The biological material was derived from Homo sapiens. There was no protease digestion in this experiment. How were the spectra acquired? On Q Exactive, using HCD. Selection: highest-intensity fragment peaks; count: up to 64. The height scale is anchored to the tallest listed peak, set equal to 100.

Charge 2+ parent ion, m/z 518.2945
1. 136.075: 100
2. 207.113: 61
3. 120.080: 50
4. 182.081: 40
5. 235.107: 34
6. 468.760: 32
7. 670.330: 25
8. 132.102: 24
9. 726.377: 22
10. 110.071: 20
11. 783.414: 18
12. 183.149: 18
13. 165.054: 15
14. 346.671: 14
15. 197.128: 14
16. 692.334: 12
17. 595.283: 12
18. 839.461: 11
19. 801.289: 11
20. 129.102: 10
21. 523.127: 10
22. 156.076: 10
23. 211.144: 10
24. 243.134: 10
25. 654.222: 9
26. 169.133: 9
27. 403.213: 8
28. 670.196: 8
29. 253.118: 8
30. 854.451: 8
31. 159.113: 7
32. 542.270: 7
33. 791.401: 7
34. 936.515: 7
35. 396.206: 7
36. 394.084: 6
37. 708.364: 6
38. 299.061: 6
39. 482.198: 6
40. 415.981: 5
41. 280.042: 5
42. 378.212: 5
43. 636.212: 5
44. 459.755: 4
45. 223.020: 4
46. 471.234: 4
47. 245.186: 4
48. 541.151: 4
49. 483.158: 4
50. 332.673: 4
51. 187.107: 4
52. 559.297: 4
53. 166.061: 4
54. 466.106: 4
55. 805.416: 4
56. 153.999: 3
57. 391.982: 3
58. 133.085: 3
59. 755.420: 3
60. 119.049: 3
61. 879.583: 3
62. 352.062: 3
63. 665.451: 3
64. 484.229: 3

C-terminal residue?
Leucine or isoleucine (L/I)

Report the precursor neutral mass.
1034.574 Da, from (m/z − 1.00728) × 2.

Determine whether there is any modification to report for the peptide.
No, none to report.

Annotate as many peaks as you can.
110.071: immonium H; 132.102: y1; 169.133: a2; 197.128: b2; 245.186: y2; 396.206: b7++; 459.755: y8-H2O++; 468.760: y8++; 482.198: internal TDQH; 692.334: internal PITDQH; 708.364: y6-H2O; 726.377: y6; 791.401: b7; 839.461: y7; 936.515: y8

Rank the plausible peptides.
1) VPITDQHIL, probability 99%

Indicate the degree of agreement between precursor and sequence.
Against the calculated m/z of 518.2953, the error is -1.5 ppm.

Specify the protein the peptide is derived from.
Endoribonuclease ZC3H12A (ZC3H12A, Q5D1E8), residues 191 to 199.